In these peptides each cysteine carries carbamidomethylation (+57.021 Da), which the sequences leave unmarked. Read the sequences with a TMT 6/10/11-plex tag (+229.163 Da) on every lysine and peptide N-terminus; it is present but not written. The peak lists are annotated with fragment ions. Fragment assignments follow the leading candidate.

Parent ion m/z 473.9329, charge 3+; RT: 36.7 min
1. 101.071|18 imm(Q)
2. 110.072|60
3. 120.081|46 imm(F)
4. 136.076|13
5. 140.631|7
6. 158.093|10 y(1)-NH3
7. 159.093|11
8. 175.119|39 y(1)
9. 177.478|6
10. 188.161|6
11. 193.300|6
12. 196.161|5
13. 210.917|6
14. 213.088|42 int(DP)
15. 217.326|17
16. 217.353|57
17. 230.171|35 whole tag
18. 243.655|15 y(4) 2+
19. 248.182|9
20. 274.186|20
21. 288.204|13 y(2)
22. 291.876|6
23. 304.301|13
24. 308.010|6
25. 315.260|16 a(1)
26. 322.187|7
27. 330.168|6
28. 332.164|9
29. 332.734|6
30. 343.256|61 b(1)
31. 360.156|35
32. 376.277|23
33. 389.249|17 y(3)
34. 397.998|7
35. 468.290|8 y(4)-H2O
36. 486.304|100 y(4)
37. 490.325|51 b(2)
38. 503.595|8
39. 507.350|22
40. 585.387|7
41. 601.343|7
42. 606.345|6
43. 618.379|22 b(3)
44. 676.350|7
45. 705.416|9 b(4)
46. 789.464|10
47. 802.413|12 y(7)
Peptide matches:
#1 LFQSNDPTLR (prob. 99%)
Modified residues: only the fixed ones; Molecular formula: C60[13C]4H103N16[15N]O19; Theoretical neutral mass: 1418.7721 Da; Precursor error: +3.4 ppm; Cleavages seen: 8 of 9; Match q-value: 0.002; Protein: Coatomer subunit gamma-1 (Copg1, Q4AEF8); Location: 76-85; Taxon: Rattus norvegicus

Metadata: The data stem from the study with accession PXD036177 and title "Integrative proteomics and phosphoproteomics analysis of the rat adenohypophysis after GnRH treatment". Taxonomy: Rattus norvegicus. Sample conditions: material: adenohypophysis; multiplexed conditions: negative control and GnRH (gonadorelin) treated. Enzyme used for proteolysis: trypsin. The measurements used Q Exactive HF as the mass spectrometer and HCD for fragmentation.